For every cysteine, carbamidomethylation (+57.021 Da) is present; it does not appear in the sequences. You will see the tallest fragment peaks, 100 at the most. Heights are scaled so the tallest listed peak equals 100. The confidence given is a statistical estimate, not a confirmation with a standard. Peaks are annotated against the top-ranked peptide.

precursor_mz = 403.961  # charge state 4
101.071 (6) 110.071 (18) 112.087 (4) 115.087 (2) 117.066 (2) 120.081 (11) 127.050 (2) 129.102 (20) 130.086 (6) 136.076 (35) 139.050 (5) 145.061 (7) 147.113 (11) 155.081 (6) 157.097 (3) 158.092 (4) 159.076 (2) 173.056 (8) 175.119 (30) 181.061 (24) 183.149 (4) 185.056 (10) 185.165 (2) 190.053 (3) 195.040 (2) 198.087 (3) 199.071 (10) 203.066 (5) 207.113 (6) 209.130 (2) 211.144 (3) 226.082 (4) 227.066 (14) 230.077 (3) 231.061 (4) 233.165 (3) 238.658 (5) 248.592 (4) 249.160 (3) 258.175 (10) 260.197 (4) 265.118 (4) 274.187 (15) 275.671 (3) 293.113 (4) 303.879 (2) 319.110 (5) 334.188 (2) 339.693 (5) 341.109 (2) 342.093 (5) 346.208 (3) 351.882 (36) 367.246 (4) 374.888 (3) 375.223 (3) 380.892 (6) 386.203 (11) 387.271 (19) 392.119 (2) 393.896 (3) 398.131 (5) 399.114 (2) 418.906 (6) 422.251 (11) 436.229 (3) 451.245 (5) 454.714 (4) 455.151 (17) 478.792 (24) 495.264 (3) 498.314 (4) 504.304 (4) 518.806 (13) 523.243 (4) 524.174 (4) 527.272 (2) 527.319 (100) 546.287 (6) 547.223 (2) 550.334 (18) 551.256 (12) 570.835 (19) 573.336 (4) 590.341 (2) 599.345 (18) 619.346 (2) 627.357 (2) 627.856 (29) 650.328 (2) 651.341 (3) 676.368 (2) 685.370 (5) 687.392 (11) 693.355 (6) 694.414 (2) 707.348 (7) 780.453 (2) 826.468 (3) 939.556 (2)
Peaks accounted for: 101.071 is a1 | 110.071 is immonium H | 112.087 is immonium R-NH3 | 117.066 is internal GS-CO | 127.050 is internal GS-H2O | 136.076 is immonium Y | 145.061 is internal GS | 158.092 is y1-NH3 | 173.056 is internal DG | 175.119 is y1 | 183.149 is internal PI-CO | 203.066 is internal DD-CO | 211.144 is internal PI | 226.082 is b2-H2O | 227.066 is b2-NH3 | 230.077 is internal DGG | 231.061 is internal DD | 274.187 is y2 | 275.671 is y4++ | 341.109 is b3-H2O | 342.093 is b3-NH3 | 351.882 is y8+++ | 367.246 is internal PIR | 380.892 is y9+++ | 387.271 is y3 | 398.131 is b4-H2O | 399.114 is b4-NH3 | 418.906 is y11+++ | 422.251 is y6++ | 454.714 is b9-H2O++ | 455.151 is b5-H2O | 478.792 is y7++ | 504.304 is internal PIRH | 518.806 is y8-NH3++ | 523.243 is b10-H2O++ | 527.319 is y8++ | 550.334 is y4 | 570.835 is y9++ | 590.341 is y10-H2O++ | 599.345 is y10++ | 619.346 is y11-NH3++ | 627.856 is y11++ | 676.368 is y12-H2O++ | 685.370 is y12++ | 687.392 is y5 | 780.453 is internal PIRHYL | 826.468 is y6-NH3 | 939.556 is y7-NH3
Suggested sequence: QDDGGSPIRHYLVR
Match probability: 0.99
Modifications: none
Theoretical neutral mass: 1611.8118 Da
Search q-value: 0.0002
Species: Homo sapiens
Neutral mass: 1611.815 Da
Residues the ladder does not order: Q1-D2

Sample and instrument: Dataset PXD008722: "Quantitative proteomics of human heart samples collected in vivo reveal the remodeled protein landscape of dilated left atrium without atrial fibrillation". Taxon: Homo sapiens. Sample conditions: material: right atrium biopsy; clinical group: mitral valve regurgitation; fraction: 6. Protein digestion was performed with trypsin. For these measurements the instrument was Q Exactive and fragmentation was done by HCD.